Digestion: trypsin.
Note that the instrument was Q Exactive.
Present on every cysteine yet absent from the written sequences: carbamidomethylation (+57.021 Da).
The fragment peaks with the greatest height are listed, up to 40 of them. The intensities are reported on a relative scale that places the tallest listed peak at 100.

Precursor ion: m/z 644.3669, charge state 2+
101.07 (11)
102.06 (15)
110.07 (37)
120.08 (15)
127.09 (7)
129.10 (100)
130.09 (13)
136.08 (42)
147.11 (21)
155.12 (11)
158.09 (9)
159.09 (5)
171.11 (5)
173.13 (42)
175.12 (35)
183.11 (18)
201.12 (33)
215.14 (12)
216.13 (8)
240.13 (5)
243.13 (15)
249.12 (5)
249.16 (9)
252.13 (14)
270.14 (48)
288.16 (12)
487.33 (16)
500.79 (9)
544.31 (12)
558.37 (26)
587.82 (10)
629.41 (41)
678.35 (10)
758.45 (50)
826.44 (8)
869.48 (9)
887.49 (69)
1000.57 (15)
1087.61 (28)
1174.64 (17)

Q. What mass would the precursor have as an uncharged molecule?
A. Neutral mass = 2 × (m/z − 1.00728) = 1286.719 Da.

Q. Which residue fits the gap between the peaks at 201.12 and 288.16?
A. The difference is 87.04, which corresponds to serine (S), residue mass 87.03.

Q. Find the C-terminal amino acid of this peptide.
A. That is lysine (K).

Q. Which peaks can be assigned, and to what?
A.
m/z 129.10: y1-H2O
m/z 887.49: y8
m/z 758.45: y7
m/z 270.14: b3-H2O
m/z 173.13: a2
m/z 629.41: y6
m/z 201.12: b2
m/z 1087.61: y10
m/z 558.37: y5
m/z 147.11: y1
m/z 183.11: b2-H2O
m/z 1174.64: y11
m/z 487.33: y4
m/z 1000.57: y9
m/z 102.06: imm. E
m/z 243.13: LE internal
m/z 130.09: y1-NH3
m/z 544.31: y10^2+
m/z 288.16: b3
m/z 215.14: LE-CO internal
m/z 587.82: y11^2+
m/z 500.79: y9^2+
m/z 869.48: y8-H2O

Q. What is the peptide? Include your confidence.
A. {"LSSLEEAAALRK": "high, 99%"}